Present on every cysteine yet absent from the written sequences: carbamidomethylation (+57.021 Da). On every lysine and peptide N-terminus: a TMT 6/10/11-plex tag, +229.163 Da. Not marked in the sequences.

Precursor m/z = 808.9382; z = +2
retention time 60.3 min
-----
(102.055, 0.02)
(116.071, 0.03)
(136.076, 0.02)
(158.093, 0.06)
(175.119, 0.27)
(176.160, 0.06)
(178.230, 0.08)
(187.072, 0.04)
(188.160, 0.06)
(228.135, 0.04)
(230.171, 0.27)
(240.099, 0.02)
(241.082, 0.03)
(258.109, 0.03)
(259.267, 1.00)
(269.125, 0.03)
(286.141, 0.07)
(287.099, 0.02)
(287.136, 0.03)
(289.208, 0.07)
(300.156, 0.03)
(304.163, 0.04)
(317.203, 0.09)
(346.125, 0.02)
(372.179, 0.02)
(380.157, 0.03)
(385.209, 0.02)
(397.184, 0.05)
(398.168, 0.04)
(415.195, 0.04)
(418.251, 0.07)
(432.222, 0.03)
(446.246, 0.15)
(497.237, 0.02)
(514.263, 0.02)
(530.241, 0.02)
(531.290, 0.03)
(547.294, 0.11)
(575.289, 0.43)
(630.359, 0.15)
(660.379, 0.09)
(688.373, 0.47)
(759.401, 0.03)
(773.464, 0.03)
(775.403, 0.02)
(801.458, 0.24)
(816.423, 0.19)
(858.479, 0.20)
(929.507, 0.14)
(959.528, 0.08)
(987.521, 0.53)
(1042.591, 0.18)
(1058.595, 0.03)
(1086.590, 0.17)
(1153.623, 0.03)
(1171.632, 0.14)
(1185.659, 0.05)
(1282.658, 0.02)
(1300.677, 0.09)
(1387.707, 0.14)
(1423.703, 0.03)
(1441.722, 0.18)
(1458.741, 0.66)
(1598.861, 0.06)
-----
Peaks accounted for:
ion	m/z
y1 +R	175.12
y2 +E	304.16
y3 +Q	432.22
y4 +V	531.29
y5 +V	630.36
y6 +E	759.40
y7 +G	816.42
y8 +I	929.51
y9 +L	1042.59
y10 +E	1171.63
y11 +E	1300.68
b1 +S	317.20
b2 +E	446.25
b3 +E	575.29
b4 +L	688.37
b5 +I	801.46
b6 +G	858.48
b7 +E	987.52
b8 +V	1086.59
b9 +V	1185.66
y1-NH3	158.09
y2-NH3	287.14
y3-NH3	415.20
y4-NH3	514.26
y10-H2O	1153.62
y11-H2O	1282.66
a1	289.21
a2	418.25
a3	547.29
a4	660.38
a5	773.46
a7	959.53
a8	1058.60
int. GE	187.07
int. VQ	228.14
int. QE-H2O	240.10
int. QE	258.11
int. GEV	286.14
int. IGE	300.16
int. EEL	372.18
int. GEVV	385.21
imm E	102.06
whole tag	230.17
Best match: SEELIGEVVQER
Confidence: near certain
Competing matches: -
PTMs: only the fixed ones | Molecular formula: C66[13C]4H118N17[15N]O25 | Calculated monoisotopic mass: 1615.8620 Da | Precursor mass error: -0.1 ppm | Matched intensity: 65% | Backbone bonds with an ion: 11 of 11 | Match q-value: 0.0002 | Protein: Uncharacterized oxidoreductase YccK (yccK, P46905) | Protein positions: 64-75 | Species: Bacillus subtilis | Precursor neutral mass: 1615.862 Da

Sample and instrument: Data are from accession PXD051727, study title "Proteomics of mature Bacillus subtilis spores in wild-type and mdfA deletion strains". The biological source of the sample is Bacillus subtilis PY79. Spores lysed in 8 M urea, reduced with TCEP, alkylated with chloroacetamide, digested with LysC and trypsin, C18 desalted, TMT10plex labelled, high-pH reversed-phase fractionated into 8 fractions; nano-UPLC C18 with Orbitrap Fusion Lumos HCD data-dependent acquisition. Sample conditions: strain: PY79; material: mature spores; extract: high pH reversed-phase peptide fraction; fraction: 1. The protein sample was treated with trypsin for digestion.